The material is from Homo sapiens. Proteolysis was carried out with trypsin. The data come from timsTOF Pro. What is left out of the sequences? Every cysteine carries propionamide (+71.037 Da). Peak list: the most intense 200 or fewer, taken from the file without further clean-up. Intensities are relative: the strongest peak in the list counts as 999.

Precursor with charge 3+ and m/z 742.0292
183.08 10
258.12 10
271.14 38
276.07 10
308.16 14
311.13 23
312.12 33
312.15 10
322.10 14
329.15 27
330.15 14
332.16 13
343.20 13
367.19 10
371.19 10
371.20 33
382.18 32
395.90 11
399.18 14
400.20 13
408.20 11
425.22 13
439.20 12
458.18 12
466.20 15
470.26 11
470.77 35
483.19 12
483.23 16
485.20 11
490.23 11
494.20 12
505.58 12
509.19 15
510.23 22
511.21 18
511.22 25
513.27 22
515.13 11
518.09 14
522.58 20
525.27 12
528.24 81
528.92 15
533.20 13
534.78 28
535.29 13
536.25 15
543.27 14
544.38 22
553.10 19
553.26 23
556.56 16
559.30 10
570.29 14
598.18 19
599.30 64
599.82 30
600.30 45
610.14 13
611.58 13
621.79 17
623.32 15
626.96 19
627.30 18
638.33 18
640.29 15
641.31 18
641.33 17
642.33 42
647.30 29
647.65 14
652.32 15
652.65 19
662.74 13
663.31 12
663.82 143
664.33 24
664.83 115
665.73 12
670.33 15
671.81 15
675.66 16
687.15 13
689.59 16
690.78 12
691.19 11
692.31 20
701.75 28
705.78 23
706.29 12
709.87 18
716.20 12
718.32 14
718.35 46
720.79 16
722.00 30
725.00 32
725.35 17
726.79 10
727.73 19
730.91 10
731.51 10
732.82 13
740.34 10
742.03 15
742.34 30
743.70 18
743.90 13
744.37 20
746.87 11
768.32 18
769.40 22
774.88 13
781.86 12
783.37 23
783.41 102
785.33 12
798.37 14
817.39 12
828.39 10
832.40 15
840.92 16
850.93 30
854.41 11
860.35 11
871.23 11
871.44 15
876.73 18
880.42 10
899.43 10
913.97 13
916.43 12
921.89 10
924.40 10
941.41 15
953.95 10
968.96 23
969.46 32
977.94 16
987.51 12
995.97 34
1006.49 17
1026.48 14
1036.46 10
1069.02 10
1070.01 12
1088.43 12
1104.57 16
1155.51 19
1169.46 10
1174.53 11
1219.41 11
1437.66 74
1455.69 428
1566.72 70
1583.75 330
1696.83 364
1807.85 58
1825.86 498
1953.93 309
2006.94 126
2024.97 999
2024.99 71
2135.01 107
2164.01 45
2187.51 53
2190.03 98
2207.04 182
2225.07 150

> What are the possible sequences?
{"AQAQELQEEEERPGAGAASPR": "very strong, 99%"}

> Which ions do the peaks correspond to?
b2-NH3+ (183.08); b3+ (271.14); AQE internal (329.15); AQE internal iso1 (330.15); QEL internal (371.19); b4-NH3+ (382.18); y10++ (470.26); b5-H2O+ (510.23); b5-NH3+ (511.21); b5+ (528.24); y11++ (534.78); y11++ iso1 (535.29); y12++ (599.30); b6-H2O+ (623.32); b6+ (641.33); y13++ (663.82); y19+++ (675.66); y20+++ (718.35); y15-H2O++ (783.37); y9+ (783.41); b14++ (798.37); b8-H2O+ (880.42); y18-NH3++ (968.96); y18-NH3++ iso1 (969.46); y14-H2O+ (1437.66); y14+ (1455.69); y15-NH3+ (1566.72); y15+ (1583.75); y16+ (1696.83); y17-H2O+ (1807.85); y17+ (1825.86); y18+ (1953.93); y19-H2O+ (2006.94); y19+ (2024.97); y20-H2O+ (2135.01)